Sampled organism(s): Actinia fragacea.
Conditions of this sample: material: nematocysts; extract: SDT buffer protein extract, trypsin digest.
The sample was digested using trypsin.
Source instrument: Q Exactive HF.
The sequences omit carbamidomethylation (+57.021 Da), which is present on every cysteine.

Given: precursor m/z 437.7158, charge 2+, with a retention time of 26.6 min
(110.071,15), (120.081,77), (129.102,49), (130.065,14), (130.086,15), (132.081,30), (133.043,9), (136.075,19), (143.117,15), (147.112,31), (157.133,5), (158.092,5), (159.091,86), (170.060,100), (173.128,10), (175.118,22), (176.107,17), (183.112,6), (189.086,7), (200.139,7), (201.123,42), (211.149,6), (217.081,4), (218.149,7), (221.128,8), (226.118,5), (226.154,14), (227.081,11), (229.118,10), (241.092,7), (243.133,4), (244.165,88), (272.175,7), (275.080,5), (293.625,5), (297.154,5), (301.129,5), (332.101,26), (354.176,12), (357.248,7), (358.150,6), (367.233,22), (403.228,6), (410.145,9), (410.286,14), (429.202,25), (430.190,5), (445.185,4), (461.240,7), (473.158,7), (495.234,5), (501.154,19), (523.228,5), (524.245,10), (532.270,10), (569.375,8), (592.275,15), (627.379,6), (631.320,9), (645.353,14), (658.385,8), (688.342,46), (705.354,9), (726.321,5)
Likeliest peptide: WGNCIPK, probability 0.99
PTMs: only the fixed ones; Elemental formula: C39H59N11O10S; Calculated monoisotopic mass: 873.4167 Da; Cleavages seen: 6 of 6; Protein: MAM and LDL-receptor class A domain-containing protein 2-like (LOC116297172, A0A6P8I808); Position in protein: 116-122; Observed mass: 873.417 Da
Annotated peaks:
y1-H2O	129.102
y1-NH3	130.086
immonium C(cam)	133.043
y1	147.112
immonium W	159.091
y2-H2O	226.154
y2	244.165
int(GNC)	332.101
y3	357.248
b3	358.150
prec-NH3++	429.202
int(GNCI)	445.185
b4-NH3	501.154
y5	631.320
y6	688.342